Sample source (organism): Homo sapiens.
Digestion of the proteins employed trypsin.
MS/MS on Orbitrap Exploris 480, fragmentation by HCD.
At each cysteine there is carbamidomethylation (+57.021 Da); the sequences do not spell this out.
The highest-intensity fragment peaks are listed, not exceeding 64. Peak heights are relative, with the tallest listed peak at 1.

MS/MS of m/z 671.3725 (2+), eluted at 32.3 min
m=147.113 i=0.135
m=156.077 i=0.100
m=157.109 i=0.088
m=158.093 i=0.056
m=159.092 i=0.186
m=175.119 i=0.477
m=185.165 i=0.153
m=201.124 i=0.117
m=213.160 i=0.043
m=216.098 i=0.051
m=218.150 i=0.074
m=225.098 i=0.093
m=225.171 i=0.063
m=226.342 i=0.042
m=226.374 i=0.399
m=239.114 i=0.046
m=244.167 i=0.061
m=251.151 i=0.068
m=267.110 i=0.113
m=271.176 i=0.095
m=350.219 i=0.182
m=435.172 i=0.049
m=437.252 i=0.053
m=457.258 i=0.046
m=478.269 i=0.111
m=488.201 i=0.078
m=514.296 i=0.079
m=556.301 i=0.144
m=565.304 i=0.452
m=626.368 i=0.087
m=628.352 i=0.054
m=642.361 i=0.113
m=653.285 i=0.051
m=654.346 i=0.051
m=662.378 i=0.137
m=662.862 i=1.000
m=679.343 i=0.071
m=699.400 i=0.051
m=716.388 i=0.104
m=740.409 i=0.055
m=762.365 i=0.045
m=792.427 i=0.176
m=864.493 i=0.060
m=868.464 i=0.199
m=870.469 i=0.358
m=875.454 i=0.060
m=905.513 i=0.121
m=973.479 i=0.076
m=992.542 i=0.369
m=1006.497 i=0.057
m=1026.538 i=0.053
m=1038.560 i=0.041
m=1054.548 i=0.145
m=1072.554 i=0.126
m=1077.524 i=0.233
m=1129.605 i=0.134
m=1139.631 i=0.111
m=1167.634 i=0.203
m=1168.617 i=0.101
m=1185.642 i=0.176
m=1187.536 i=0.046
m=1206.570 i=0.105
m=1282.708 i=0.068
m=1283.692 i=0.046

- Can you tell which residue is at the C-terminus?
  R (arginine).

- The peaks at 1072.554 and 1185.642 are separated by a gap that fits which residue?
  Spacing 113.088 -> leucine or isoleucine (L/I), residue mass 113.084.

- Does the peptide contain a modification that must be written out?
  No, there is none to report.

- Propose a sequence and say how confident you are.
  RLVQENQWLR
Certainty: 99%
Not ruled out: n/a

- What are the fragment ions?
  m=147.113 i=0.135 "?"
m=156.077 i=0.100 "?"
m=157.109 i=0.088 "y1-H2O"
m=158.093 i=0.056 "y1-NH3"
m=159.092 i=0.186 "W immonium"
m=175.119 i=0.477 "y1"
m=185.165 i=0.153 "?"
m=201.124 i=0.117 "?"
m=213.160 i=0.043 "?"
m=216.098 i=0.051 "?"
m=218.150 i=0.074 "?"
m=225.098 i=0.093 "?"
m=225.171 i=0.063 "?"
m=226.342 i=0.042 "?"
m=226.374 i=0.399 "?"
m=239.114 i=0.046 "?"
m=244.167 i=0.061 "?"
m=251.151 i=0.068 "?"
m=267.110 i=0.113 "?"
m=271.176 i=0.095 "y2-NH3"
m=350.219 i=0.182 "?"
m=435.172 i=0.049 "?"
m=437.252 i=0.053 "?"
m=457.258 i=0.046 "y3-NH3"
m=478.269 i=0.111 "?"
m=488.201 i=0.078 "?"
m=514.296 i=0.079 "?"
m=556.301 i=0.144 "?"
m=565.304 i=0.452 "?"
m=626.368 i=0.087 "b5"
m=628.352 i=0.054 "?"
m=642.361 i=0.113 "?"
m=653.285 i=0.051 "?"
m=654.346 i=0.051 "?"
m=662.378 i=0.137 "precursor-H2O^2"
m=662.862 i=1.000 "precursor-NH3^2"
m=679.343 i=0.071 "?"
m=699.400 i=0.051 "?"
m=716.388 i=0.104 "y5"
m=740.409 i=0.055 "b6"
m=762.365 i=0.045 "?"
m=792.427 i=0.176 "?"
m=864.493 i=0.060 "?"
m=868.464 i=0.199 "b7"
m=870.469 i=0.358 "?"
m=875.454 i=0.060 "?"
m=905.513 i=0.121 "?"
m=973.479 i=0.076 "y7"
m=992.542 i=0.369 "?"
m=1006.497 i=0.057 "?"
m=1026.538 i=0.053 "?"
m=1038.560 i=0.041 "?"
m=1054.548 i=0.145 "b8"
m=1072.554 i=0.126 "y8"
m=1077.524 i=0.233 "?"
m=1129.605 i=0.134 "?"
m=1139.631 i=0.111 "a9"
m=1167.634 i=0.203 "b9"
m=1168.617 i=0.101 "y9-NH3"
m=1185.642 i=0.176 "y9"
m=1187.536 i=0.046 "?"
m=1206.570 i=0.105 "?"
m=1282.708 i=0.068 "?"
m=1283.692 i=0.046 "?"
Likely also present: HEAMITDLEER, 2+, precursor 672.32. Ions: b2 267.11, y6 762.37, y7 875.45, y8 1006.50, y9 1077.52, y10 1206.57